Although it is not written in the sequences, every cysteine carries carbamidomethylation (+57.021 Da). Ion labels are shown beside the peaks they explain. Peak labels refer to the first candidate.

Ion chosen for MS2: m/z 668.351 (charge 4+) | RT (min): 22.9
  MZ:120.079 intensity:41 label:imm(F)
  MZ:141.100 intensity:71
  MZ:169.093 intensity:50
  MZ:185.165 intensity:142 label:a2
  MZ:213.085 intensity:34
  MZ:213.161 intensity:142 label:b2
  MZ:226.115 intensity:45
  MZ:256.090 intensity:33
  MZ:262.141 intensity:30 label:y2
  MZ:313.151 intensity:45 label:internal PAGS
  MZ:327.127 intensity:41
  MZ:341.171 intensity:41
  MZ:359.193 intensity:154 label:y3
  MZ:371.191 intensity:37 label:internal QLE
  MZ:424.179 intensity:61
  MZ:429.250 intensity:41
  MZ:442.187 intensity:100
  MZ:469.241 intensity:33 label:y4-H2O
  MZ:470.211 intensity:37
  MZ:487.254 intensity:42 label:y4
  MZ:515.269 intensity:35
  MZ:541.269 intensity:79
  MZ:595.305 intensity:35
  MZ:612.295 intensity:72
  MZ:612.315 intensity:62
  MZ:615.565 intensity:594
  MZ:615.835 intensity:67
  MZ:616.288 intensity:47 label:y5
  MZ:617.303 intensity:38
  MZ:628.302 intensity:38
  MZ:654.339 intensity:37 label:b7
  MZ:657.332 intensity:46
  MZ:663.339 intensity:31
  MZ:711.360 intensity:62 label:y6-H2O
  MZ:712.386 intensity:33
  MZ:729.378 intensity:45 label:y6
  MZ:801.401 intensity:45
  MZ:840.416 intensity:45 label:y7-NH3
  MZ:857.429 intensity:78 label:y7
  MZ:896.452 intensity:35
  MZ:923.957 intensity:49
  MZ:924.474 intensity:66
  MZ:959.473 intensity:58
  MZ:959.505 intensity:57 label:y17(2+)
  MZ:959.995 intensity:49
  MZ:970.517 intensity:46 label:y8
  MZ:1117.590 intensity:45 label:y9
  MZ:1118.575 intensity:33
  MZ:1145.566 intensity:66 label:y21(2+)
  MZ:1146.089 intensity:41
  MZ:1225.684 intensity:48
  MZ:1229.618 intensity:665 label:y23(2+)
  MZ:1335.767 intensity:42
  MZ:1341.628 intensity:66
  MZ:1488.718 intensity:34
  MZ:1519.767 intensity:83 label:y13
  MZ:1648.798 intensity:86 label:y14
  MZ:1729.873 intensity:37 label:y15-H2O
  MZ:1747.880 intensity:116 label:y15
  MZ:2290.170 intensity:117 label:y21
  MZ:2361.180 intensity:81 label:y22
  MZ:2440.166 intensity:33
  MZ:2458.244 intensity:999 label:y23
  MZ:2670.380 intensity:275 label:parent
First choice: VLPAGSEVAVVEHAGHFLQLEQPDK
Assignment confidence: 99%
Calculated monoisotopic mass: 2669.3813 Da | Intensity explained: 62% | Bonds covered: 16 of 24 | Residues the ladder does not order: V1-L2, G5-E7, A9-V10, H13-H16, D24-K25

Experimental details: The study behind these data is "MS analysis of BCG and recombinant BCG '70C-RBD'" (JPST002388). Recorded for this sample: organism: Mycobacterium bovis BCG; medium: Sauton medium; extract: SDS-PAGE gel band, in-gel trypsin digest. Cleaved with trypsin. Mass spectrometer: TripleTOF 5600.